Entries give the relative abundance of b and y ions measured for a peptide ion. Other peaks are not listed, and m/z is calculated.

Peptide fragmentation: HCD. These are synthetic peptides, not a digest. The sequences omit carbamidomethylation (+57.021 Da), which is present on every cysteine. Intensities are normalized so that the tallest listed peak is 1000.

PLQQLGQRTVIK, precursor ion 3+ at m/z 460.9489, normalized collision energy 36
147.113; 1000 = y1 / 211.144; 520 = b2 / 260.197; 400 = y2 / 339.203; 330 = b3 / 457.793; 50 = y8 2+ / 461.267; 250 = b8 2+
467.261; 250 = b4 / 511.791; 290 = b9 2+ / 521.822; 60 = y9 2+ / 580.345; 60 = b5 / 585.851; 150 = y10 2+ / 642.393; 70 = y11 2+
744.473; 50 = y6 / 765.425; 40 = b7 / 801.494; 780 = y7 / 914.578; 740 = y8 / 1042.637; 490 = y9

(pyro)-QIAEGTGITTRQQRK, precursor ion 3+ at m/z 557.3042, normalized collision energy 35
147.113; 20 = y1 / 225.123; 40 = b2 / 296.160; 100 = b3 / 408.744; 20 = y6 2+ / 425.203; 20 = b4 / 459.267; 110 = y7 2+
515.809; 40 = y8 2+ / 544.320; 230 = y9 2+ / 594.844; 140 = y10 2+ / 623.355; 1000 = y11 2+ / 687.876; 290 = y12 2+ / 723.395; 170 = y13 2+

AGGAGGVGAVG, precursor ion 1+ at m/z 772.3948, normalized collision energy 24
257.124; 20 = b4 / 303.166; 10 = y4 / 314.146; 30 = b5 / 371.167; 80 = b6 / 402.235; 60 = y5 / 459.256; 50 = y6
470.236; 530 = b7 / 516.278; 90 = y7 / 527.257; 130 = b8 / 587.315; 20 = y8 / 598.294; 640 = b9 / 644.336; 60 = y9
697.363; 1000 = b10 / 701.358; 10 = y10

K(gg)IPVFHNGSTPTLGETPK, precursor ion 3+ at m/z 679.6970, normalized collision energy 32
147.113; 80 = y1 / 244.166; 500 = y2 / 345.213; 130 = y3 / 356.229; 220 = b2 / 418.742; 20 = b6 2+ / 421.735; 70 = y8 2+
474.256; 20 = y4 / 531.277; 130 = y5 / 547.791; 20 = b9 2+ / 552.350; 20 = b4 / 598.315; 20 = b10 2+ / 644.361; 70 = y6
669.836; 230 = y13 2+ / 699.419; 30 = b5 / 743.370; 190 = y14 2+ / 745.409; 60 = y7 / 792.904; 50 = y15 2+ / 841.431; 1000 = y16 2+
842.462; 440 = y8 / 897.973; 50 = y17 2+ / 943.509; 90 = y9 / 1030.542; 60 = y10 / 1087.563; 220 = y11 / 1201.606; 300 = y12
1338.665; 130 = y13 / 1485.733; 30 = y14

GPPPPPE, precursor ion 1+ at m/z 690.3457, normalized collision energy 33
155.081; 210 = b2 / 245.113; 120 = y2 / 252.134; 190 = b3 / 342.166; 560 = y3 / 349.187; 330 = b4 / 439.219; 540 = y4
446.240; 100 = b5 / 536.271; 1000 = y5

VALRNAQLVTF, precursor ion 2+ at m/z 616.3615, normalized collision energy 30
166.086; 310 = y1 / 171.113; 50 = b2 / 267.134; 1000 = y2 / 366.202; 30 = y3 / 377.222; 310 = b7 2+ / 433.764; 290 = b8 2+
440.298; 20 = b4 / 483.298; 20 = b9 2+ / 533.822; 240 = b10 2+ / 554.341; 10 = b5 / 625.378; 60 = b6 / 753.437; 530 = b7
866.521; 740 = b8 / 948.526; 20 = y8 / 965.589; 770 = b9 / 1061.610; 20 = y9 / 1066.637; 50 = b10

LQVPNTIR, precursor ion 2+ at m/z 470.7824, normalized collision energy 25
175.119; 10 = y1 / 242.150; 790 = b2 / 300.677; 50 = y5 2+ / 341.218; 210 = b3 / 350.211; 50 = y6 2+ / 414.240; 20 = y7 2+
600.346; 1000 = y5 / 699.415; 600 = y6 / 827.473; 30 = y7

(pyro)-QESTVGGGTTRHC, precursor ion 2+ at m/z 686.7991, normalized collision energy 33
179.048; 70 = y1 / 241.082; 60 = b2 / 316.107; 90 = y2 / 328.114; 60 = b3 / 366.166; 10 = y6 2+ / 394.677; 40 = y7 2+
423.188; 190 = y8 2+ / 429.162; 170 = b4 / 472.209; 40 = y3 / 472.722; 120 = y9 2+ / 523.246; 40 = y10 2+ / 528.230; 20 = b5
566.762; 40 = y11 2+ / 573.256; 50 = y4 / 585.251; 20 = b6 / 597.779; 20 = b12 2+ / 674.304; 40 = y5 / 731.325; 90 = y6
788.347; 200 = y7 / 845.368; 1000 = y8 / 944.437; 140 = y9 / 1045.484; 10 = y10 / 1057.491; 50 = b11 / 1194.550; 20 = b12

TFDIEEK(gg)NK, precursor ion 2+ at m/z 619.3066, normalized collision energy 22
147.113; 40 = y1 / 249.123; 370 = b2 / 261.156; 50 = y2 / 364.150; 400 = b3 / 437.735; 10 = y6 2+ / 477.234; 90 = b4
495.249; 140 = y7 2+ / 503.294; 90 = y3 / 568.783; 130 = y8 2+ / 606.277; 70 = b5 / 632.336; 210 = y4 / 735.320; 40 = b6
761.379; 510 = y5 / 874.463; 250 = y6 / 977.457; 50 = b7 / 989.490; 1000 = y7 / 1091.500; 50 = b8 / 1136.558; 10 = y8

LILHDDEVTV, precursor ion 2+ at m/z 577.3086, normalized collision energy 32
110.071; 90 = imm. H / 118.086; 370 = y1 / 219.134; 710 = y2 / 227.175; 80 = b2 / 477.318; 120 = b4 / 518.769; 50 = b9 2+
592.345; 100 = b5 / 707.372; 160 = b6 / 836.415; 1000 = b7 / 935.483; 550 = b8 / 1036.531; 40 = b9

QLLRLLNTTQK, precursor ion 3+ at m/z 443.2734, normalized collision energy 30
147.113; 868 = y1 / 242.150; 76 = b2 / 275.171; 245 = y2 / 376.219; 396 = y3 / 477.267; 396 = y4 / 487.293; 509 = y8 2+
543.835; 906 = y9 2+ / 591.310; 1000 = y5 / 600.377; 113 = y10 2+ / 704.394; 76 = y6 / 737.503; 94 = b6

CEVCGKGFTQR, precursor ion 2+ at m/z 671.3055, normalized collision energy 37
175.119; 280 = y1 / 290.081; 1000 = b2 / 303.178; 70 = y2 / 368.709; 40 = y6 2+ / 389.149; 320 = b3 / 404.225; 90 = y3
477.235; 300 = y8 2+ / 526.769; 100 = y9 2+ / 551.294; 80 = y4 / 608.315; 580 = y5 / 736.410; 140 = y6 / 793.432; 660 = y7
953.462; 970 = y8 / 1052.531; 410 = y9